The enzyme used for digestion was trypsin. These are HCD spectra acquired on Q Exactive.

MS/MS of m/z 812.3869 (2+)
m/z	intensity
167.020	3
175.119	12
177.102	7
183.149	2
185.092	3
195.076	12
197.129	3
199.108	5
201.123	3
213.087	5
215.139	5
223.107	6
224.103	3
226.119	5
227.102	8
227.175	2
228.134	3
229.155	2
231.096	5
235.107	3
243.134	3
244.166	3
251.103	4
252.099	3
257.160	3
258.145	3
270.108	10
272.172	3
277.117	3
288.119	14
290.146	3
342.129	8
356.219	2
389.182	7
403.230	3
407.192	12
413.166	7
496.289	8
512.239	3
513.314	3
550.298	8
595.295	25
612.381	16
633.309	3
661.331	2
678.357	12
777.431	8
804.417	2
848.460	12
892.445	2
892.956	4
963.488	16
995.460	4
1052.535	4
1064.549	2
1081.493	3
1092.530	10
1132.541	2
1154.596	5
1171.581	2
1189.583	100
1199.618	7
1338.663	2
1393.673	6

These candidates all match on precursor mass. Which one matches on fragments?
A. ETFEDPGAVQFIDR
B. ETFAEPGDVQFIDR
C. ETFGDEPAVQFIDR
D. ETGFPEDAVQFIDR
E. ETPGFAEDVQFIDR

Selected: D, ETGFPEDAVQFIDR. Matched b and y ions per candidate: 9 for A, 9 for B, 11 for C, 14 for D and 10 for E.

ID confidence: high
What each peak is: 175.119 is y1; 199.108 is internal PE-28; 213.087 is b2-18; 227.102 is internal PE; 228.134 is internal VQ; 231.096 is b2; 270.108 is b3-18; 288.119 is b3; 290.146 is y2; 342.129 is internal PED; 403.230 is y3; 413.166 is internal PEDA; 550.298 is y4; 595.295 is y10^2+; 661.331 is y5-17; 678.357 is y5; 777.431 is y6; 848.460 is y7; 963.488 is y8; 1092.530 is y9; 1171.581 is y10-18; 1189.583 is y10; 1393.673 is y12